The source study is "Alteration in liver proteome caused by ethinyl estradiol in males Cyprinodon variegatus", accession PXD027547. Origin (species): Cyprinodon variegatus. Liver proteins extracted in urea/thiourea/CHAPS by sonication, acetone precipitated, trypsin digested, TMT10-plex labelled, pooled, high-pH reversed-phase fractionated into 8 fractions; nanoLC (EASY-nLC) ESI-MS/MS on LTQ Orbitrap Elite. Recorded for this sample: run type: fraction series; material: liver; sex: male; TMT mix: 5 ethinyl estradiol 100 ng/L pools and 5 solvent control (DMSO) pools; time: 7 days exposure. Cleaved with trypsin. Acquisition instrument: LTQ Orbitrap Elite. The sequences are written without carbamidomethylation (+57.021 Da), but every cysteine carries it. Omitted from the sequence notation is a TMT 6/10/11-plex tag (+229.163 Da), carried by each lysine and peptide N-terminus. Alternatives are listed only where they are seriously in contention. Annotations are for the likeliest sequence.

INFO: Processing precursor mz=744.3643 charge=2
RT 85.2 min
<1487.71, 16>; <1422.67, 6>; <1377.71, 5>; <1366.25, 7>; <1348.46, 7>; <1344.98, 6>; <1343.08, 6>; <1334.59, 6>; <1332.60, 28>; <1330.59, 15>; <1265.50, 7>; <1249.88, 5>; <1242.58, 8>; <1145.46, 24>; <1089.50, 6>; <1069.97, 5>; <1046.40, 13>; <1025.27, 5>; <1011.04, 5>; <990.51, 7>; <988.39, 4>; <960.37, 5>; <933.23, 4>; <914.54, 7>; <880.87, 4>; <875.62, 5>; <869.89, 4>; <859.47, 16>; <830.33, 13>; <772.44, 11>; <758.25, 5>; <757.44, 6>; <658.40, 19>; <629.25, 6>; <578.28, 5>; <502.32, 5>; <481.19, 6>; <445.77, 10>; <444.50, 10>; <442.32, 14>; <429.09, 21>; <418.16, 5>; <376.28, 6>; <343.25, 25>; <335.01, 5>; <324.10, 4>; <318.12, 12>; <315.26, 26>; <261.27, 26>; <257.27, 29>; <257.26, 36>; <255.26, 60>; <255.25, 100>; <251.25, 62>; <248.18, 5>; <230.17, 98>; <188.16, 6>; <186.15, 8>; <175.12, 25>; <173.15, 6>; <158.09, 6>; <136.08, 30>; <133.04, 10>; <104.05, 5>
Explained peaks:
104.05	imm(M)
133.04	imm(C(cam))
136.08	imm(Y)
158.09	y1-NH3
175.12	y1
230.17	tag ion
315.26	a1
318.12	y2-NH3
343.25	b1
418.16	int SENS
442.32	b2
481.19	y3-NH3
629.25	y4
658.40	b4
772.44	b5
830.33	y6
859.47	b6
990.51	b7
1046.40	y8
1145.46	y9
1487.71	parent
Proposed peptides:
  IVSENSMYCR - 0.99
Theoretical neutral mass: 1486.7111 Da
Bond coverage: 7 of 9
Measured neutral mass: 1486.714 Da
Order not fixed by the main ion series: S3-E4, Y8-C9